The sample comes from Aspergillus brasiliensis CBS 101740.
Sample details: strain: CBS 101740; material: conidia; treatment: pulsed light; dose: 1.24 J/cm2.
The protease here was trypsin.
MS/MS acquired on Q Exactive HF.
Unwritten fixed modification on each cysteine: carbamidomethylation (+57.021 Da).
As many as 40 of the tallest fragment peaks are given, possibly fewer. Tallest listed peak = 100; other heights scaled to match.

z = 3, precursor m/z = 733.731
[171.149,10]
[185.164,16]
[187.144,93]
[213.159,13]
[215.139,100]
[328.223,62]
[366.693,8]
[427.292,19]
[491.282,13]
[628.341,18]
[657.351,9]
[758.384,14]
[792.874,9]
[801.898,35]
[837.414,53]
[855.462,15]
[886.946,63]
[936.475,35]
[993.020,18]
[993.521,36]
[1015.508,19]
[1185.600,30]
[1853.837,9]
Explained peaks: 215.139 [b2+], 187.144 [a2+], 886.946 [y18++], 328.223 [b3+], 837.414 [y17++], 993.521 [y20++ isotope], 936.475 [y19++], 801.898 [y16++], 1185.600 [y12+], 1015.508 [y10+], 427.292 [b4+], 993.020 [y20++], 628.341 [y6+], 185.164 [internal LV-CO], 855.462 [y9+], 758.384 [y15++], 491.282 [y5+], 213.159 [internal LV], 657.351 [y13++]
Putative peptide: TLLVVASSDKGLCGGIHSGLSK
Certainty: 99%
Formula: C94H163N27O31S
Calculated monoisotopic mass: 2198.1729 Da
Backbone bonds with an ion: 12 of 21
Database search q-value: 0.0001
Source protein: ATP synthase subunit gamma (ASPBRDRAFT_52976, A0A1L9UTK2)
Species: Aspergillus brasiliensis
Order not shown by the fragments: T1-L2, S8-D9, G11-L12, G14-I16, S18-K22